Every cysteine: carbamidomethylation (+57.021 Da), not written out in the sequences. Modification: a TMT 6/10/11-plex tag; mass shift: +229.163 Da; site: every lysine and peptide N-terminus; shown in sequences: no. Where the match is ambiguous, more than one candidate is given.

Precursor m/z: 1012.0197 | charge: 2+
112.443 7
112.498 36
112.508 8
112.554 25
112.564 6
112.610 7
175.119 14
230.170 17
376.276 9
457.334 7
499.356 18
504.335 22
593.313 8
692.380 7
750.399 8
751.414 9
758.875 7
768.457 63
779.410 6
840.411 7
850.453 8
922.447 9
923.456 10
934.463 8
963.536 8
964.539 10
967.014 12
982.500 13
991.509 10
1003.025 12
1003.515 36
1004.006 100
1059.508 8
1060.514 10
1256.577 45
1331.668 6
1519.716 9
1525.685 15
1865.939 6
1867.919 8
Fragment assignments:
| m/z | ion |
|---|---|
| 376.276 | y1 +K |
| 504.335 | y2 +Q |
| 750.399 | y4 +MD |
| 922.447 | y6 +GD |
| 1059.508 | y7 +H |
| 593.313 | b3 +DFT |
| 692.380 | b4 +V |
| 779.410 | b5 +S |
| 850.453 | b6 +A |
| 963.536 | b7 +L |
| 751.414 | a5 |
| 230.170 | tag ion |
| 923.456 | y6 M+1 |
| 964.539 | b7 M+1 |
| 1060.514 | y7 M+1 |
First choice: DFTVSALHGDMDQK as its M+1 isotope (prob. 45%)

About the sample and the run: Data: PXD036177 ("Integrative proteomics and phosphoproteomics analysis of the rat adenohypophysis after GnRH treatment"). Taxon: Rattus norvegicus. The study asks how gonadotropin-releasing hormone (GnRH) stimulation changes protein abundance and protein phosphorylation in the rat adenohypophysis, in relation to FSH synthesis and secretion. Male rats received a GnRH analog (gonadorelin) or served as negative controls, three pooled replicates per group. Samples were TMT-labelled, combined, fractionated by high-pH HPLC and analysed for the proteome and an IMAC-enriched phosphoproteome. Digest: trypsin. Peptides were fragmented with HCD and the spectra were recorded on Q Exactive HF.